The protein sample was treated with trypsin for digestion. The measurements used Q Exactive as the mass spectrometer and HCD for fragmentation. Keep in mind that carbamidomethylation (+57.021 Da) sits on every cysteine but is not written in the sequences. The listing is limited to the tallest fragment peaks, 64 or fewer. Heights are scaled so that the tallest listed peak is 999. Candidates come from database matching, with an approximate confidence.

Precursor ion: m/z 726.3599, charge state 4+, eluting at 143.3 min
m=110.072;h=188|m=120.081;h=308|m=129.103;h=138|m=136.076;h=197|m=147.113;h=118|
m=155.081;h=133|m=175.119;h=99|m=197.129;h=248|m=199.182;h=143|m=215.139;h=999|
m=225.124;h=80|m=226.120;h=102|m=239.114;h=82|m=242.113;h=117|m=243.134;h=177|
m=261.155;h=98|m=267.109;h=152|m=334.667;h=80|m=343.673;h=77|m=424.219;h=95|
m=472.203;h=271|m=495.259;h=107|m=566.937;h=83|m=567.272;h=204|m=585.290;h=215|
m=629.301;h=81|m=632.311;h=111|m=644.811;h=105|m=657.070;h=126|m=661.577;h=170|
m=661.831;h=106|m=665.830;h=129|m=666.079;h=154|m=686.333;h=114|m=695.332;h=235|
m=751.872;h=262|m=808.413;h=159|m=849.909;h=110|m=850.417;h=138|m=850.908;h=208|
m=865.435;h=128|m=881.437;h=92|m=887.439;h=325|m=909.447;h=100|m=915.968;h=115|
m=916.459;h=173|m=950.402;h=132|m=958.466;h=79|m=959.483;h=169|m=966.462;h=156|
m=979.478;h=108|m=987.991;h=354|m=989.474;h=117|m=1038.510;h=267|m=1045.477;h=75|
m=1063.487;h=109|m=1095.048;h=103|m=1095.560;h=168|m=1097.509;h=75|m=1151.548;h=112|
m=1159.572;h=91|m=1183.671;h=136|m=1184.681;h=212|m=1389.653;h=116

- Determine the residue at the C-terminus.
  Lysine (K).

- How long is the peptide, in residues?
  The peptide is 26 residues long.

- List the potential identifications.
  ELPGSTELTGSTNLITHYNLEHAYNK
Est. probability: 99%
Alternative assignments: none found

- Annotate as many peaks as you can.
  110.072 imm(H)
129.103 y1-H2O
136.076 imm(Y)
147.113 y1
155.081 int PG
215.139 a2
225.124 b2-H2O
239.114 int TH
242.113 int PGS
243.134 b2
261.155 y2
267.109 int EH
424.219 y3
472.203 int PGSTE
495.259 y4
567.272 b6-H2O
585.290 b6
632.311 y5
644.811 y10(2+)
665.830 y24(4+)
666.079 y24(4+) M+1
686.333 y11-H2O(2+)
695.332 y11(2+)
751.872 y12(2+)
808.413 y13(2+)
865.435 y14(2+)
881.437 b24(3+)
887.439 y24(3+)
915.968 y15(2+)
959.483 y16(2+)
979.478 y17-NH3(2+)
987.991 y17(2+)
1038.510 y18(2+)
1095.048 y19(2+)
1151.548 y9
1159.572 y20(2+)
1389.653 y11